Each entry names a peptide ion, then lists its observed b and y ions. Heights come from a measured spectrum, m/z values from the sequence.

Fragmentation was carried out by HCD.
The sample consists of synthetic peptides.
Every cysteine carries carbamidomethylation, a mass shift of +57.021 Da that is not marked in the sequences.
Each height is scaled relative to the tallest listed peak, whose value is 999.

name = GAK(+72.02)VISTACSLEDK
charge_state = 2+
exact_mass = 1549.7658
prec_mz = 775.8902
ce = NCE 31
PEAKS
1. [129.066,41] = b2
2. [147.113,33] = y1
3. [262.140,47] = y2
4. [329.182,999] = b3
5. [391.182,32] = y3
6. [428.250,187] = b4
7. [504.266,38] = y4
8. [541.334,34] = b5
9. [580.803,5] = b11 2+
10. [591.298,55] = y5
11. [628.366,13] = b6
12. [800.451,5] = b8
13. [923.414,1] = y8
14. [1010.446,3] = y9
$$$$

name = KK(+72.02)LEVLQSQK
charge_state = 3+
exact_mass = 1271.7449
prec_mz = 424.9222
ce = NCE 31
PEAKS
1. [138.089,40] = y2 2+
2. [147.113,999] = y1
3. [181.605,21] = y3 2+
4. [245.635,19] = y4 2+
5. [275.171,254] = y2
6. [286.176,206] = b4 2+
7. [329.218,380] = b2
8. [335.710,64] = b5 2+
9. [362.203,473] = y3
10. [392.252,4] = b6 2+
11. [442.302,126] = b3
12. [456.282,16] = b7 2+
13. [472.774,125] = y8 2+
14. [490.262,759] = y4
15. [571.345,428] = b4
16. [603.346,463] = y5
17. [670.413,605] = b5
18. [702.414,75] = y6
19. [783.497,56] = b6
20. [911.556,13] = b7
$$$$

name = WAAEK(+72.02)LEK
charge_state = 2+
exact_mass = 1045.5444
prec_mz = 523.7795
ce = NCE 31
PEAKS
1. [147.113,278] = y1
2. [258.124,310] = b2
3. [276.155,166] = y2
4. [329.161,76] = b3
5. [329.663,9] = b5 2+
6. [359.703,6] = y5 2+
7. [386.205,12] = b6 2+
8. [389.239,194] = y3
9. [395.221,23] = y6 2+
10. [430.740,5] = y7 2+
11. [458.203,47] = b4
12. [589.356,193] = y4
13. [658.320,8] = b5
14. [718.398,241] = y5
15. [789.435,999] = y6
16. [860.472,881] = y7
$$$$

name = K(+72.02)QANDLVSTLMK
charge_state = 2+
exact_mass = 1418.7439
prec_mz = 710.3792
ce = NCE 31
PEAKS
1. [147.113,619] = y1
2. [278.153,312] = y2
3. [329.182,799] = b2
4. [391.237,232] = y3
5. [400.219,335] = b3
6. [421.224,68] = b7 2+
7. [492.285,188] = y4
8. [514.262,48] = b4
9. [579.317,748] = y5
10. [637.326,106] = b11 2+
11. [678.385,430] = y6
12. [742.373,31] = b6
13. [791.470,123] = y7
14. [841.441,8] = b7
15. [906.496,251] = y8
16. [1020.539,429] = y9
17. [1091.577,999] = y10
18. [1219.635,63] = y11
$$$$

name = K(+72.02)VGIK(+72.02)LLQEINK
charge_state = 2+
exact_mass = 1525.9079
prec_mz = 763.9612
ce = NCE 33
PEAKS
1. [147.113,569] = y1
2. [261.156,290] = y2
3. [300.192,172] = b2
4. [357.213,999] = b3
5. [374.240,262] = y3
6. [470.297,149] = b4
7. [670.413,596] = b5
8. [783.497,425] = b6
9. [896.582,308] = b7
$$$$

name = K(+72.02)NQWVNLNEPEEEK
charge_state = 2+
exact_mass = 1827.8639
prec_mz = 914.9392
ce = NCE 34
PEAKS
1. [147.113,643] = y1
2. [315.166,599] = b2
3. [443.225,550] = b3
4. [629.304,328] = b4
5. [631.293,999] = y5
6. [874.379,286] = y7
7. [1101.506,544] = y9
8. [1200.574,246] = y10
$$$$

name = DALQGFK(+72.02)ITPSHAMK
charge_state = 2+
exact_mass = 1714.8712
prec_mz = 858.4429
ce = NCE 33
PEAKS
1. [147.113,459] = y1
2. [187.071,431] = b2
3. [300.155,348] = b3
4. [485.235,218] = b5
5. [486.249,346] = y4
6. [670.334,999] = y6
7. [771.382,823] = y7
8. [884.466,612] = y8
9. [1084.582,571] = y9
10. [1231.650,380] = y10
11. [1288.672,867] = y11
$$$$

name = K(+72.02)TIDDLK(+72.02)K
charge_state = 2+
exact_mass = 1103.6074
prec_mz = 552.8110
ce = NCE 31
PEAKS
1. [147.113,423] = y1
2. [302.171,302] = b2
3. [347.229,307] = y2
4. [415.255,66] = b3
5. [460.313,135] = y3
6. [530.282,73] = b4
7. [575.340,127] = y4
8. [645.309,67] = b5
9. [690.367,999] = y5
10. [758.393,73] = b6
11. [803.451,687] = y6
12. [904.499,407] = y7
13. [958.509,6] = b7
$$$$

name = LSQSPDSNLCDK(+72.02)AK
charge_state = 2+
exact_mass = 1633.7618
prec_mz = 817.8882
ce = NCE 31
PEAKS
1. [147.113,801] = y1
2. [201.123,734] = b2
3. [218.150,513] = y2
4. [329.182,339] = b3
5. [416.214,999] = b4
6. [418.266,807] = y3
7. [513.267,36] = b5
8. [533.293,739] = y4
9. [561.758,20] = y9 2+
10. [610.285,52] = y10 2+
11. [693.324,12] = y5
12. [709.317,59] = b12 2+
13. [717.830,471] = y12 2+
14. [744.835,148] = b13 2+
15. [829.369,84] = b8
16. [1007.483,28] = y8
17. [1122.510,67] = y9
18. [1217.510,18] = b11
19. [1434.653,46] = y12
$$$$

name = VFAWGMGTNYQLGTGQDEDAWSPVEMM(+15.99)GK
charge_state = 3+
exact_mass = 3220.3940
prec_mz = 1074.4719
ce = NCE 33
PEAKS
1. [147.113,238] = y1
2. [204.134,184] = y2
3. [247.144,472] = b2
4. [318.181,276] = b3
5. [351.170,334] = y3
6. [404.191,140] = y7 2+
7. [482.210,467] = y4
8. [561.282,56] = b5
9. [611.253,394] = y5
10. [692.323,84] = b6
11. [807.374,999] = y7
12. [894.406,871] = y8
13. [964.435,97] = b9
14. [1080.485,345] = y9
15. [1151.522,175] = y10
16. [1266.549,206] = y11
17. [1510.619,80] = y13
$$$$

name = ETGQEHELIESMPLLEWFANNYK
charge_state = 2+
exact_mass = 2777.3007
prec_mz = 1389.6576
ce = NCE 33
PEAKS
1. [147.113,118] = y1
2. [231.098,24] = b2
3. [310.176,264] = y2
4. [416.178,40] = b4
5. [424.219,279] = y3
6. [538.262,377] = y4
7. [545.220,85] = b5
8. [609.299,481] = y5
9. [627.286,40] = b11 2+
10. [682.279,506] = b6
11. [741.332,33] = b13 2+
12. [756.367,508] = y6
13. [811.322,999] = b7
14. [924.406,855] = b8
15. [942.447,431] = y7
16. [1037.490,528] = b9
17. [1071.489,233] = y8
18. [1117.551,60] = y18 2+
19. [1166.532,316] = b10
20. [1184.573,154] = y9
21. [1253.564,212] = b11
22. [1384.605,218] = b12
23. [1394.710,447] = y11
24. [1525.751,77] = y12
25. [1594.742,94] = b14
26. [1612.783,142] = y13
27. [1707.826,49] = b15
28. [1741.825,125] = y14
29. [1836.868,43] = b16
30. [1854.909,43] = y15
31. [1967.994,35] = y16
$$$$

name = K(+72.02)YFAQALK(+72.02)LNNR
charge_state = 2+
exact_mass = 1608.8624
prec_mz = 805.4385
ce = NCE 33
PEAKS
1. [175.119,271] = y1
2. [289.162,64] = y2
3. [364.187,458] = b2
4. [403.205,182] = y3
5. [511.255,500] = b3
6. [516.289,313] = y4
7. [582.292,57] = b4
8. [710.351,29] = b5
9. [716.405,390] = y5
10. [829.489,376] = y6
11. [900.526,604] = y7
12. [1028.585,609] = y8
13. [1099.622,799] = y9
14. [1246.690,999] = y10
15. [1409.754,152] = y11
$$$$

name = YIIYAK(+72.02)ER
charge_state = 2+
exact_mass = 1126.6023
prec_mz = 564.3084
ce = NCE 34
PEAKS
1. [175.119,132] = y1
2. [277.155,334] = b2
3. [288.161,2] = y4 2+
4. [304.162,24] = y2
5. [369.693,12] = y5 2+
6. [390.239,25] = b3
7. [412.731,2] = b6 2+
8. [426.235,5] = y6 2+
9. [504.278,80] = y3
10. [553.302,2] = b4
11. [575.315,321] = y4
12. [738.378,724] = y5
13. [851.462,999] = y6
14. [964.546,75] = y7
$$$$

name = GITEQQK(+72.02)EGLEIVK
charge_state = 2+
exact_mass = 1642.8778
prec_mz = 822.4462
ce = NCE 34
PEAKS
1. [147.113,516] = y1
2. [171.113,555] = b2
3. [246.181,503] = y2
4. [272.160,416] = b3
5. [359.265,369] = y3
6. [401.203,129] = b4
7. [488.308,383] = y4
8. [494.290,64] = y8 2+
9. [529.262,91] = b5
10. [558.319,93] = y9 2+
11. [601.392,61] = y5
12. [657.320,46] = b6
13. [658.413,786] = y6
14. [787.456,740] = y7
15. [986.479,60] = b8
16. [987.572,999] = y8
17. [1115.631,565] = y9
18. [1243.689,370] = y10
19. [1372.732,243] = y11
20. [1473.780,194] = y12
$$$$